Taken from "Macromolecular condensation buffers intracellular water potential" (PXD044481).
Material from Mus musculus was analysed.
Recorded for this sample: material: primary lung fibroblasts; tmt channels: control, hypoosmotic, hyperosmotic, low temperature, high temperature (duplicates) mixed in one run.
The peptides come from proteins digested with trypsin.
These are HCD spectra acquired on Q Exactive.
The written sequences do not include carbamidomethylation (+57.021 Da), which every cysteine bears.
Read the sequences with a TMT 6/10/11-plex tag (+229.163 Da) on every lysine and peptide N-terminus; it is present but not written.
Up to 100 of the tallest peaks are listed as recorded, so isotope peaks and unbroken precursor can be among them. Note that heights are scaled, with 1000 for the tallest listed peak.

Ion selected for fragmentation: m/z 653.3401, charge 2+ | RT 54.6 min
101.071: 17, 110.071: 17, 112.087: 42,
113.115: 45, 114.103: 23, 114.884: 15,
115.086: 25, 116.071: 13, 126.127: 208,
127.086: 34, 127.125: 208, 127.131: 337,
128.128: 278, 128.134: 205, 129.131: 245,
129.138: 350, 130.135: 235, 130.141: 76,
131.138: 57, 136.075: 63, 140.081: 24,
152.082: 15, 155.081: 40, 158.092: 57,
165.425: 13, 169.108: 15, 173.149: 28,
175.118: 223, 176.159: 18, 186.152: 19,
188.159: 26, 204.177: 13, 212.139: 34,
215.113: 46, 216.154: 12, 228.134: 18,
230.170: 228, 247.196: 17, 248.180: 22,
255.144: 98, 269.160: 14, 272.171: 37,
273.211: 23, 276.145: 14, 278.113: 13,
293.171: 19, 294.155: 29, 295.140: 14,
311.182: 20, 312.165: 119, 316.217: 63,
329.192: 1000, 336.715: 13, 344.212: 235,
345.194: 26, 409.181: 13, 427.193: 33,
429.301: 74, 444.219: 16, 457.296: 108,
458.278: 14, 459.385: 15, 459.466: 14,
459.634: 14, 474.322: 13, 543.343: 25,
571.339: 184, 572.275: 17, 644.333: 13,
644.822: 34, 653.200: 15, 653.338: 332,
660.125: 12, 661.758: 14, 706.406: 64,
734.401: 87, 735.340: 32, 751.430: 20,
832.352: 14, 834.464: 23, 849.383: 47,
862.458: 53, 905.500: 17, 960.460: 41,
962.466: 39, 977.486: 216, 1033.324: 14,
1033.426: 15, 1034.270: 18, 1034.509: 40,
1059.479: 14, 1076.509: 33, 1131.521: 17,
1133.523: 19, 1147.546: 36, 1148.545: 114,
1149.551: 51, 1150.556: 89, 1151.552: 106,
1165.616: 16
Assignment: NINYQDGPR
Conf.: 99%
Not ruled out: nothing close
Chemical formula: C53[13C]4H89N16[15N]O18; Theoretical neutral mass: 1304.6676 Da; Error: -1.5 ppm; Intensity explained: 82%; Cleavages seen: 8 of 8; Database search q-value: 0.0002; Organism: Mus musculus; Observed mass: 1304.666 Da; Residues whose order the peaks leave open: none
Identified fragments:
y1: 175.118
y2: 272.171
y3: 329.192
y4: 444.219
y5: 572.275
y6: 735.340
y7: 849.383
y8: 962.466
b1: 344.212
b2: 457.296
b3: 571.339
b4: 734.401
b5: 862.458
b6: 977.486
b7: 1034.509
y1-NH3: 158.092
y2-NH3: 255.144
y3-H2O: 311.182
y3-NH3: 312.165
y4-NH3: 427.193
y7-NH3: 832.352
b6-NH3: 960.460
a1: 316.217
a2: 429.301
a3: 543.343
a4: 706.406
a5: 834.464
prec-H2O++: 644.333
prec-NH3++: 644.822
prec++: 653.338
internal-GP-CO: 127.086
internal-GP: 155.081
internal-IN: 228.134
internal-NY: 278.113
immonium Q: 101.071
immonium R-NH3: 112.087
immonium Y: 136.075
intact tag: 230.170
tag reporter: 126.127
tag reporter: 127.125
tag reporter: 127.131
tag reporter: 128.128
tag reporter: 128.134
tag reporter: 129.131
tag reporter: 129.138
tag reporter: 130.135
tag reporter: 130.141
tag reporter: 131.138